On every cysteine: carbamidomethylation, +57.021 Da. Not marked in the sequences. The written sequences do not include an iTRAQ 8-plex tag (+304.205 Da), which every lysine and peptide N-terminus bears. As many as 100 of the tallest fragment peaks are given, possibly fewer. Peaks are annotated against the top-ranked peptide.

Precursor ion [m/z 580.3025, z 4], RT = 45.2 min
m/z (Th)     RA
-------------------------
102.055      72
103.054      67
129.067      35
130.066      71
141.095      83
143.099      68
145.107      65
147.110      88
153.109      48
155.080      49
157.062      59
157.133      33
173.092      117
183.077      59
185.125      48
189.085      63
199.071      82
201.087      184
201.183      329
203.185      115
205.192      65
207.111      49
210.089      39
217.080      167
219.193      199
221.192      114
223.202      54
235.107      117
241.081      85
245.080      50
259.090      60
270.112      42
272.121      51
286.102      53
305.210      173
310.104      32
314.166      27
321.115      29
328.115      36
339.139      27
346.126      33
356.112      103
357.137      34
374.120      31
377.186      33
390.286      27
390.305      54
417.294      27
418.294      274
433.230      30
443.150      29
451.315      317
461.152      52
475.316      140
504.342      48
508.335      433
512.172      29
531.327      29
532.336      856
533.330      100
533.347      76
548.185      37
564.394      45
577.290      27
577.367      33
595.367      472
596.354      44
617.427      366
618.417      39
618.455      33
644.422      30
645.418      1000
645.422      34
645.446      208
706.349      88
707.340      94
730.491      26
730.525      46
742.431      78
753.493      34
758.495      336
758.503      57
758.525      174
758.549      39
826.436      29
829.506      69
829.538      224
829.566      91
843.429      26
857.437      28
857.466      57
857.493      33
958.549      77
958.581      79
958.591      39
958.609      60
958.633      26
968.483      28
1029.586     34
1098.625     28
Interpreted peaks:
y1 451.315
y2 508.335
y3 595.367
y4 742.431
y5 857.466
b1 418.294
b2 475.316
b3 532.336
b4 645.422
b5 758.503
b6 829.538
b7 958.591
y6-H2O 968.483
a1 390.305
a3 504.342
a4 617.427
internal AEA 272.121
internal LAE 314.166
internal SEE-H2O 328.115
internal SEE 346.126
internal EED-H2O 356.112
internal EED 374.120
internal SEED 461.152
imm E 102.055
cleaved tag 305.210
b3 isotope 533.347
ID: LGGLLAEASSEEDFSGK
Assignment confidence: 0.99
Modifications: only the fixed ones
Elemental formula: C87[13C]14H164N24[15N]2O35
Explained intensity: 40%
Bonds covered: 12 of 16

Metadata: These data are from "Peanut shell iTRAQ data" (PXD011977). In terms of species, the sample is from Arachis hypogaea. Conditions of this sample: run type: fraction series; material: shell; extract: high-pH reversed-phase peptide fraction; itraq channels: mixed treatment conditions. Protein digestion was performed with trypsin. These spectra were measured on TripleTOF 5600.